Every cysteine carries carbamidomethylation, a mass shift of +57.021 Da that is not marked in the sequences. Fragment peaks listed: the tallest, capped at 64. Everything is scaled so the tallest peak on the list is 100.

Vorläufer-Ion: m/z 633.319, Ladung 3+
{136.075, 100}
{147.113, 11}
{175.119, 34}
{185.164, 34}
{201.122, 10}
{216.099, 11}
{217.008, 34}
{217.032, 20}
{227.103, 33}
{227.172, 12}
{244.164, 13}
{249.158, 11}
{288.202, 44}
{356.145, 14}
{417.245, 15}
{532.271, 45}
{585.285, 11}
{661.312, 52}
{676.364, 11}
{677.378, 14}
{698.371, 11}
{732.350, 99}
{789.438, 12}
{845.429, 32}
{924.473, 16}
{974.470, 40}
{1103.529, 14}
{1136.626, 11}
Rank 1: VLEENLPEEIAEDEIR
Reliability: 99%
Close rivals: none close
Elemental formula: C81H132N20O32
Theoretical neutral mass: 1896.9317 Da
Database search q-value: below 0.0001
Protein: DNA primase (dnaG, Q8DUS6)
Position in protein: 528-543
Organism: Streptococcus mutans
Measured neutral mass: 1896.935 Da
Matched peaks: 175.119 = y1, 288.202 = y2, 417.245 = y3, 532.271 = y4, 661.312 = y5, 732.350 = y6, 845.429 = y7, 974.470 = y8, 1103.529 = y9, 585.285 = b5, 698.371 = b6, 924.473 = b8, 185.164 = a2, 227.103 = internal PE, 356.145 = internal PEE

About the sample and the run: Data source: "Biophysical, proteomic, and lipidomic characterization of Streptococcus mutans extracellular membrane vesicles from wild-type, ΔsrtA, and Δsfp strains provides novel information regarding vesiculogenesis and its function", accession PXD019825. Organism: Streptococcus mutans serotype C. Conditions of this sample: material: cytoplasmic membrane; medium: Terleckyj defined medium; genotype: srtA deletion. Digestion was done with trypsin. Acquisition was done on Q Exactive HF.